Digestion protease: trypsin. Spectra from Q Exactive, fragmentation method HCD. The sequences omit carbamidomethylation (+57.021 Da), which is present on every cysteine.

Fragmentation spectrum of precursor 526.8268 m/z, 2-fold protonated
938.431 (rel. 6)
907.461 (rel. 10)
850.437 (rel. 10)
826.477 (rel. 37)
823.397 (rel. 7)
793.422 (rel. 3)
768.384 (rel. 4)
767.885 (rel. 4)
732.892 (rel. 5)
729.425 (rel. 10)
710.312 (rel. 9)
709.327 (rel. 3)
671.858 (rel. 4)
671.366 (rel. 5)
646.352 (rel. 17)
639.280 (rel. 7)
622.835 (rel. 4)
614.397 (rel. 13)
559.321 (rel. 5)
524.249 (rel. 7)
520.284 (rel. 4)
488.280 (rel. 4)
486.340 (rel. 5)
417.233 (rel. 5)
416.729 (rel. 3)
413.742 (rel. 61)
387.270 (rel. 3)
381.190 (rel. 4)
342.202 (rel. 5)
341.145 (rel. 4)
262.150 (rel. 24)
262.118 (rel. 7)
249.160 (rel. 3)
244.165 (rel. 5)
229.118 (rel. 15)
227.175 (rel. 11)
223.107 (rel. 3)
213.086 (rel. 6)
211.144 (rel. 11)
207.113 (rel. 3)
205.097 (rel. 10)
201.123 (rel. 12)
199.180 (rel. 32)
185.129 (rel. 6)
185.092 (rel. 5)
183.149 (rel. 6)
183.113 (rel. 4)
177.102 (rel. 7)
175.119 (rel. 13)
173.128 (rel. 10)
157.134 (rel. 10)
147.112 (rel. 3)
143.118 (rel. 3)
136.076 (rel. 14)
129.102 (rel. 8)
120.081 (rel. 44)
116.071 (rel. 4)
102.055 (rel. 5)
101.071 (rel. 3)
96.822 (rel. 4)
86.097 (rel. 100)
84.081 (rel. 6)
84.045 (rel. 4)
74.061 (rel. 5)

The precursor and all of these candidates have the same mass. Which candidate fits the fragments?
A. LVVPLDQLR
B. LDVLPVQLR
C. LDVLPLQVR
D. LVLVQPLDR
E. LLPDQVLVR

LLPDQVLVR, choice E.

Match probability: 99%
Matched peaks:
84.05,immonium Q-NH3
86.10,immonium L/I
101.07,immonium Q
175.12,y1+
183.15,int. LP-CO
185.09,int. PD-CO
199.18,a2+
211.14,int. LP
213.09,int. PD
227.18,b2+
341.15,int. PDQ
387.27,y3+
413.74,y7++
486.34,y4+
614.40,y5+
729.43,y6+
826.48,y7+